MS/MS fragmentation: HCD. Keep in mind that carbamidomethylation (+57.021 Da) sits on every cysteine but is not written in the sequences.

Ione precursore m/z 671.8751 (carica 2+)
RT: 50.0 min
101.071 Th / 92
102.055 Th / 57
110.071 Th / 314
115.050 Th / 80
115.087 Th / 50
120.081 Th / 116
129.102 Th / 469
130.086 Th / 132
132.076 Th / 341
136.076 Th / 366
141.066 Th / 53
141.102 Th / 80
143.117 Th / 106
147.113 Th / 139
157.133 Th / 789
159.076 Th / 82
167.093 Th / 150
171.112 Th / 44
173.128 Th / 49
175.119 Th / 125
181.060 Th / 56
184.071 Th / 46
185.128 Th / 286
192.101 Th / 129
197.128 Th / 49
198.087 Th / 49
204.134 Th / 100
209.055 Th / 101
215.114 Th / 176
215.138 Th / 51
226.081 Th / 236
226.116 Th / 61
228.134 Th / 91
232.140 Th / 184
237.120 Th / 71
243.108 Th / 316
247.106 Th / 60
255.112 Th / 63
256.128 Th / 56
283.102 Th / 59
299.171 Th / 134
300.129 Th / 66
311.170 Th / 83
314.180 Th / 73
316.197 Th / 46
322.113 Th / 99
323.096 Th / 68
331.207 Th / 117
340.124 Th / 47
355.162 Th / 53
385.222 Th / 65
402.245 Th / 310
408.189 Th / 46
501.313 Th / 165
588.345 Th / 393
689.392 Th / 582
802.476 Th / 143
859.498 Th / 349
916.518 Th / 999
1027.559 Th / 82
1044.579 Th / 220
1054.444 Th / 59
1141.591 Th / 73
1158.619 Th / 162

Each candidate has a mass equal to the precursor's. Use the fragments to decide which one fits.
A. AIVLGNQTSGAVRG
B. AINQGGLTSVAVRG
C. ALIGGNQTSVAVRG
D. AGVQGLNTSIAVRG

Answer B: AINQGGLTSVAVRG. Counting the matched b and y ions gives 5 for A, 13 for B, 8 for C and 4 for D.

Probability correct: 0.99
Matched peaks: [(916.52, "y10"), (157.13, "a2"), (689.39, "y7"), (588.35, "y6"), (859.50, "y9"), (243.11, "int NQ"), (402.25, "y4"), (185.13, "b2"), (1044.58, "y11"), (232.14, "y2"), (215.11, "y2-NH3"), (501.31, "y5"), (1158.62, "y12"), (802.48, "y8"), (299.17, "b3"), (331.21, "y3"), (143.12, "int GL-CO"), (101.07, "Imm-Q"), (228.13, "int IN"), (1027.56, "y11-NH3"), (115.05, "int GG"), (1141.59, "y12-NH3"), (314.18, "y3-NH3"), (300.13, "int NQG"), (385.22, "y4-NH3"), (215.14, "int LT"), (197.13, "int LT-H2O"), (171.11, "int GL")]